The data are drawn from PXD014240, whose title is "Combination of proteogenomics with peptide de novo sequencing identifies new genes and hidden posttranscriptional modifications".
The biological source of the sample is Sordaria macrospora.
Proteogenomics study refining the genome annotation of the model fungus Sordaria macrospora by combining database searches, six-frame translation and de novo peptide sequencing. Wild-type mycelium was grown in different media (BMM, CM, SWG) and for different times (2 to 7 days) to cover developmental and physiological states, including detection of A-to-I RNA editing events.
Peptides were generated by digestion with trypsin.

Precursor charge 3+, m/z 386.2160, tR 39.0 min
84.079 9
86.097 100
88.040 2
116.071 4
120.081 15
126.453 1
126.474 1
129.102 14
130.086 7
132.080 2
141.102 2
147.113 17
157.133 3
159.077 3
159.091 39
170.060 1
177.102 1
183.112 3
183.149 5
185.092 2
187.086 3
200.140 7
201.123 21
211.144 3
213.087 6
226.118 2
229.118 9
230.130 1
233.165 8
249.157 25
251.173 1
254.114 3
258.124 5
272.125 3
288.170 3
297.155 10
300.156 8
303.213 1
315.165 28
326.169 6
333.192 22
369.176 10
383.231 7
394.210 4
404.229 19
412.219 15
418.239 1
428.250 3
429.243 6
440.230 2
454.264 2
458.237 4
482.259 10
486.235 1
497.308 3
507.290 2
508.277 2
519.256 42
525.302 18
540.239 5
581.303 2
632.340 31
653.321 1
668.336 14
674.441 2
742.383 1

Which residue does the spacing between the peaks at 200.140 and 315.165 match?
Gap of 115.025 observed, consistent with residue mass 115.027 for aspartate (D).

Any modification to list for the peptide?
No reportable modification.

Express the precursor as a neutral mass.
A neutral mass of 1155.626 Da follows from (m/z − 1.00728) × 3.

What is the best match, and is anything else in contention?
AKDPILDAWK
Estimated confidence: 99%

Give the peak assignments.
L/I immonium = 86.097, D immonium = 88.040, y1-H2O = 129.102, y1-NH3 = 130.086, y1 = 147.113, W immonium = 159.091, b2-NH3 = 183.112, internal PI-CO = 183.149, internal DP-CO = 185.092, b2 = 200.140, internal LD-CO = 201.123, internal PI = 211.144, internal DP = 213.087, internal LD = 229.118, internal AW-CO = 230.130, internal AW = 258.124, b3-H2O = 297.155, internal LDA = 300.156, b3 = 315.165, internal DPI = 326.169, y2 = 333.192, b4-H2O = 394.210, y3 = 404.229, b4 = 412.219, internal KDPI = 454.264, internal LDAW = 486.235, a5 = 497.308, b5-H2O = 507.290, b5-NH3 = 508.277, y4 = 519.256, b5 = 525.302, y5 = 632.340

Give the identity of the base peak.
Ion: L/I immonium. m/z: 86.097. Corresponds to the immonium ion of leucine or isoleucine.

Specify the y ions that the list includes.
y1, y2, y3, y4 and y5.

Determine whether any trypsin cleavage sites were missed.
Number missed: 1, directly after K2.